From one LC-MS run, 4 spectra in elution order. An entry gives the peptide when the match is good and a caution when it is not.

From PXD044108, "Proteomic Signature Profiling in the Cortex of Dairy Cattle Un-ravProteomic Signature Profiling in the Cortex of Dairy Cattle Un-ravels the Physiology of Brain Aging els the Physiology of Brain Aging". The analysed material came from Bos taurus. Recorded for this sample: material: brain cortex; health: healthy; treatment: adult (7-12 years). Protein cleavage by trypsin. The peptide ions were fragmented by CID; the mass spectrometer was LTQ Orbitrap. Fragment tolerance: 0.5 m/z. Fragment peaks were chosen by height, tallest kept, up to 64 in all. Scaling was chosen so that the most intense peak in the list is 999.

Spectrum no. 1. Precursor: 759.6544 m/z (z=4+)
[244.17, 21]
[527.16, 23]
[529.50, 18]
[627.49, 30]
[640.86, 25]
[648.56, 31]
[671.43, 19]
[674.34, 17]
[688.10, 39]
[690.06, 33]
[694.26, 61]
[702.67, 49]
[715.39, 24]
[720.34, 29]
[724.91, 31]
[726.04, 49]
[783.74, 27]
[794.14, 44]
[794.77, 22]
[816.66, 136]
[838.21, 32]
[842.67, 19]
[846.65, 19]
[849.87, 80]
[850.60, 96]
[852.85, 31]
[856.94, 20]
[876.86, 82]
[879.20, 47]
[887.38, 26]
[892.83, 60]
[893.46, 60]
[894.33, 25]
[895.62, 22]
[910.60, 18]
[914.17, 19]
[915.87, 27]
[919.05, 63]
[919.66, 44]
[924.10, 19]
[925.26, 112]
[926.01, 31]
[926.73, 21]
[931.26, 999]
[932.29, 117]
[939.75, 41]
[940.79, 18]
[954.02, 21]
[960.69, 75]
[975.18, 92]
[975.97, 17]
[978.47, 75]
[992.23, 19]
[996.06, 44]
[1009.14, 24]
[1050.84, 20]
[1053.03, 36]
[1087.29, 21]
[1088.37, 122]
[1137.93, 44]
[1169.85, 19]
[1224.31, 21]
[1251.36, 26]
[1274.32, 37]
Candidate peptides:
#1 LMNETTAVALAYGIYKQDLPALEEKPR at M+1 (leaning, 70%)
#2 LMN(+0.98)ETTAVALAYGIYKQDLPALEEKPR (doubtful, 15%)
#3 other (doubtful, 15%)
Peaks accounted for (first sequence): [(931.26, "b9 or y25³⁺"), (1088.37, "y19²⁺ or b20-H2O²⁺"), (850.60, "y14²⁺"), (849.87, "y23³⁺"), (960.69, "y16²⁺"), (879.20, "y15²⁺"), (794.14, "y13²⁺"), (996.06, "y17²⁺"), (1274.32, "y23²⁺"), (724.91, "b14²⁺")]

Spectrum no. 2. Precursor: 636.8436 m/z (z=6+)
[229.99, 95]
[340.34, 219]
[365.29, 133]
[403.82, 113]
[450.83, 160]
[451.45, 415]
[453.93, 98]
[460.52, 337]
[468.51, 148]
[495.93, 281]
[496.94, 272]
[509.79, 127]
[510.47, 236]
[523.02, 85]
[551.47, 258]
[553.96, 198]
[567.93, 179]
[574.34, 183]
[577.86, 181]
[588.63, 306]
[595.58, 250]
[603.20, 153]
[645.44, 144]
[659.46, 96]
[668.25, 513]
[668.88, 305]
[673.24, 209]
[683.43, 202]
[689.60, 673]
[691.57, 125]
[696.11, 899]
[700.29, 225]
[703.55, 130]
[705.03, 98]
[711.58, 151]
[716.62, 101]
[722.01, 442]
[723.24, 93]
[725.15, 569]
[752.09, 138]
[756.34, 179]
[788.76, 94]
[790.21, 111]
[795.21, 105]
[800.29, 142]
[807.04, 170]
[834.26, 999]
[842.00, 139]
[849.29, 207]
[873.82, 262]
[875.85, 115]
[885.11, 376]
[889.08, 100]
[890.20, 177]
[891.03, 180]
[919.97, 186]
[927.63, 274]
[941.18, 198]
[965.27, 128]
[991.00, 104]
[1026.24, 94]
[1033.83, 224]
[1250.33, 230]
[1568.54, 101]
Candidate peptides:
#1 VIHDHFGIVEGLMTTVHAITATQKTVDGPSGKLWR at M+1 (leaning, 80%)
#2 VIHDHFGIVEGLMTTVHAITATQ(+0.98)KTVDGPSGKLWR (doubtful, 10%)
A deamidated peptide is hard to tell from a heavier isotope of the unmodified one.
Peaks accounted for (first sequence): [(689.60, "y19³⁺"), (725.15, "b13²⁺ or b20³⁺"), (460.52, "b8²⁺"), (1033.83, "y19²⁺"), (574.34, "b10²⁺ or a5"), (756.34, "y21³⁺"), (890.20, "y25³⁺"), (450.83, "y8²⁺"), (965.27, "y18²⁺"), (509.79, "b9²⁺"), (403.82, "b7²⁺"), (659.46, "y5")]

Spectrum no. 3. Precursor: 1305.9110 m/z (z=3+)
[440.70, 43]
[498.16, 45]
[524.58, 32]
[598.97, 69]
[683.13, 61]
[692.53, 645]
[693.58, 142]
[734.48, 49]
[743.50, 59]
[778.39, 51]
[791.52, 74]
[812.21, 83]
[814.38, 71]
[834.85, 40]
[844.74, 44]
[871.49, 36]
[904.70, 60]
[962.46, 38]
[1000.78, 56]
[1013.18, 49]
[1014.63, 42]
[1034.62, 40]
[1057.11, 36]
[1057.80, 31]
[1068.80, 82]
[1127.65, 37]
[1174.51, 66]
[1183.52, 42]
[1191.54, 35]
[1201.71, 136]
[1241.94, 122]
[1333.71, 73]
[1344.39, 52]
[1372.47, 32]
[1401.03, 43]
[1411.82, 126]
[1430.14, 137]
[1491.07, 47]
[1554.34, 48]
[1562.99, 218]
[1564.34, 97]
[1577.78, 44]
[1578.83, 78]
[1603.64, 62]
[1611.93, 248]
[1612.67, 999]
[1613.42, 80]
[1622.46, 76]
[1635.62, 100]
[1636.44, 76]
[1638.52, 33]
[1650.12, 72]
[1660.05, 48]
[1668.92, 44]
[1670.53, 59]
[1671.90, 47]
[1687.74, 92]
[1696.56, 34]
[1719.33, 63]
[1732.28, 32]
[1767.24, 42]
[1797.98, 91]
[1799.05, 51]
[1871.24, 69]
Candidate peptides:
#1 C(+57.02)IEELPEWNFDGSSTFQSEGSN(+0.98)SDMYLVPAAMFR (tentative, 40%)
#2 C(+57.02)IEELPEWN(+0.98)FDGSSTFQSEGSNSDMYLVPAAMFR (doubtful, 20%)
#3 C(+57.02)IEELPEWNFDGSSTFQ(+0.98)SEGSNSDMYLVPAAMFR (doubtful, 20%)
#4 other (doubtful, 20%)
Localization is not certain.
Peaks accounted for (first sequence): [(1612.67, "b28²⁺"), (692.53, "y6"), (1562.99, "b27²⁺"), (693.58, "y6 M+1"), (1430.14, "y26²⁺"), (1241.94, "y23²⁺"), (1687.74, "b30-H2O²⁺"), (1797.98, "b32²⁺"), (791.52, "y7"), (1871.24, "b33²⁺"), (1603.64, "b28-H2O²⁺"), (904.70, "y8"), (1577.78, "b13"), (871.49, "b7"), (1732.28, "b31²⁺")]

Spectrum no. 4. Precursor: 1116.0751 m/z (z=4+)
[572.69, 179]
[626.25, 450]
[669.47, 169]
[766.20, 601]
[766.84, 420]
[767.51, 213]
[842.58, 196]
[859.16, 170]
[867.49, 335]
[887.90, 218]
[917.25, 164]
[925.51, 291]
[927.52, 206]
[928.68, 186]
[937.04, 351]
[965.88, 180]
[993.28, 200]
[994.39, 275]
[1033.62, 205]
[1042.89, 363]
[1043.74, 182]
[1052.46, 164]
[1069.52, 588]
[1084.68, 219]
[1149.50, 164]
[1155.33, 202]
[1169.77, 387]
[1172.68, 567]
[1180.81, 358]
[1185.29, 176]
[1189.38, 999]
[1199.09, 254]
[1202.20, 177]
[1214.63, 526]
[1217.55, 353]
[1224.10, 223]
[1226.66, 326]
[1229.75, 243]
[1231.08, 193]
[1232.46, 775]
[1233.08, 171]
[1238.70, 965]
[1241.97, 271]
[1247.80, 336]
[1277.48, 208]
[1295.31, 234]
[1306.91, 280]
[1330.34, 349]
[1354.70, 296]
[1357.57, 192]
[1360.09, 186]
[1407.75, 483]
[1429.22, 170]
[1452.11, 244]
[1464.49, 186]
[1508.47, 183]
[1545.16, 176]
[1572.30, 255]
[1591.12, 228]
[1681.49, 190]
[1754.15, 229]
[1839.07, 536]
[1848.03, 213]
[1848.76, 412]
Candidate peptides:
#1 THLYTLILNPDNSFEILVDQSVVNSGNLLHDMTPPVNPSR at M+1 (leaning, 65%)
#2 THLYTLILNPDN(+0.98)SFEILVDQSVVNSGNLLHDMTPPVNPSR (doubtful, 15%)
#3 other (doubtful, 20%)
Peaks accounted for (first sequence): [(1189.38, "y22²⁺"), (1238.70, "y23²⁺"), (1232.46, "b33³⁺"), (766.20, "y7"), (1069.52, "b9"), (1839.07, "b33-H2O²⁺"), (1848.76, "y17"), (1042.89, "b18²⁺"), (1330.34, "b36³⁺"), (867.49, "y8"), (1354.70, "b24-H2O²⁺"), (1306.91, "b23²⁺"), (1229.75, "y23-H2O²⁺"), (1295.31, "y24²⁺"), (1848.03, "b33²⁺"), (927.52, "a8 or b16-H2O²⁺"), (993.28, "b17²⁺"), (842.58, "b7"), (669.47, "y6"), (1052.46, "b9-NH3")]